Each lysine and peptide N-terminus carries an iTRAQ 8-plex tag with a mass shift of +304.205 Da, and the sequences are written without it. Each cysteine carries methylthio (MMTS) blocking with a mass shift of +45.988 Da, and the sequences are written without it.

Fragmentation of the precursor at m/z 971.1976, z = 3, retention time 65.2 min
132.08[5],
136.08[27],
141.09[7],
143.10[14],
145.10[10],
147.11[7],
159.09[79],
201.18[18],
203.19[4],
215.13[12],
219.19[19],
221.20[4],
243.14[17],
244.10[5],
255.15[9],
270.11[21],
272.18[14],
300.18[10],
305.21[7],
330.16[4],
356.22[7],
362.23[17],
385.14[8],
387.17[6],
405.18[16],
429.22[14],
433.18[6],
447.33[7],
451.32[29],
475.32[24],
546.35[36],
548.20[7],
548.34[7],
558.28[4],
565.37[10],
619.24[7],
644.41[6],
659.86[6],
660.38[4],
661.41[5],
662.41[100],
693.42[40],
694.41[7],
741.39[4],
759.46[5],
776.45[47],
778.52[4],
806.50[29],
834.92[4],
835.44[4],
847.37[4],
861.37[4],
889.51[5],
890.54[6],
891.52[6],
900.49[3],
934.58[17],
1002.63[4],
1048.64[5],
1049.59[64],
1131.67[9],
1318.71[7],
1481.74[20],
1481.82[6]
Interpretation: GLAFIQDPDGYWIEILNPNK - 99%
Modifications: only the fixed ones
Theoretical neutral mass: 2910.5741 Da
Error: -1.1 ppm
Matched intensity: 64%
Cleavages seen: 15 of 19
Residues whose order the peaks leave open: P8-G10, W12-I13
Explained peaks: 136.08 = Imm-Y, 159.09 = Imm-W, 305.21 = cleaved tag, 356.22 = int. IEI, 362.23 = b1, 447.33 = a2, 451.32 = y1, 475.32 = b2, 546.35 = b3, 548.34 = y2-NH3, 565.37 = y2, 662.41 = y3, 693.42 = b4, 776.45 = y4, 806.50 = b5, 934.58 = b6, 1002.63 = y6, 1049.59 = b7, 1131.67 = y7, 1318.71 = b10, 1481.74 = b11

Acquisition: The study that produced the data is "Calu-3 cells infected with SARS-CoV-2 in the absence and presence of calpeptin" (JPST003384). The material is from Homo sapiens. Conditions of this sample: strain: Calu-3; material: cells. Proteolysis was carried out with trypsin. The measurements were made on TripleTOF 5600.